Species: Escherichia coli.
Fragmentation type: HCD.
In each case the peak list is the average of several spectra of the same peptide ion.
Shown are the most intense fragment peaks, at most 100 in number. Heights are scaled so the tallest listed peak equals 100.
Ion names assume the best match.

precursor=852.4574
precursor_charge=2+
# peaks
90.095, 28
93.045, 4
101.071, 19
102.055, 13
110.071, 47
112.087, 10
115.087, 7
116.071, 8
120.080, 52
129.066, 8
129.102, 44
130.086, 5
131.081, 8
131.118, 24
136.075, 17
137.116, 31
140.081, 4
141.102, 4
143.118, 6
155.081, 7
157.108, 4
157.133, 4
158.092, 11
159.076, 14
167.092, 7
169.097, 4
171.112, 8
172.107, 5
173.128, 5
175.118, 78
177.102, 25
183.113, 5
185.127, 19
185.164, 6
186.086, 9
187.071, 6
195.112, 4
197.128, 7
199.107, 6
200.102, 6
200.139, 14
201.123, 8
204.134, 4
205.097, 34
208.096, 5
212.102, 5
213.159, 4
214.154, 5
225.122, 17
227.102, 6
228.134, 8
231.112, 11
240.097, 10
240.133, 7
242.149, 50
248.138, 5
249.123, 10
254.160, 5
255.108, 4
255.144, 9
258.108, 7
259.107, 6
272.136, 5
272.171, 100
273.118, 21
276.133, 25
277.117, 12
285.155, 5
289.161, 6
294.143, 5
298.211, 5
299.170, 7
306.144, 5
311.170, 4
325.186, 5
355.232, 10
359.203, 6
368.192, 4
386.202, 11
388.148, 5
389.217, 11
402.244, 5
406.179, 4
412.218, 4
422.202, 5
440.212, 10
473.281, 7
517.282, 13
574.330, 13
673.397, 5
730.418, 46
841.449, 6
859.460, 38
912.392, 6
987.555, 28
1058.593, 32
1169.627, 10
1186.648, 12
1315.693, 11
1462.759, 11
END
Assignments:
175.118: y1 +R
289.161: y2 +N
402.244: y3 +L
473.281: y4 +A
574.330: y5 +T
673.397: y6 +V
730.418: y7 +G
859.460: y8 +E
987.555: y9 +K
1058.593: y10 +A
1186.648: y11 +Q
1315.693: y12 +E
1462.759: y13 +F
242.149: b2 +IQ
389.217: b3 +F
157.108: y1-H2O
158.092: y1-NH3
272.136: y2-NH3
841.449: y8-H2O
1169.627: y11-NH3
225.122: b2-NH3
214.154: a2
299.170: int ALN
386.202: int AKEG
101.071: immonium Q
102.055: immonium E
112.087: immonium R-NH3
120.080: immonium F
Call: IQFEQAKEGVTALNR, probability 99%
Modified residues: none | Formula: C74H122N22O24 | Calculated mass: 1702.9002 Da | Share of listed intensity explained: 39% | Source protein: Chromosome partition protein MukB (mukB, P22523) | Species: Escherichia coli | Order taken from the database: I1-Q2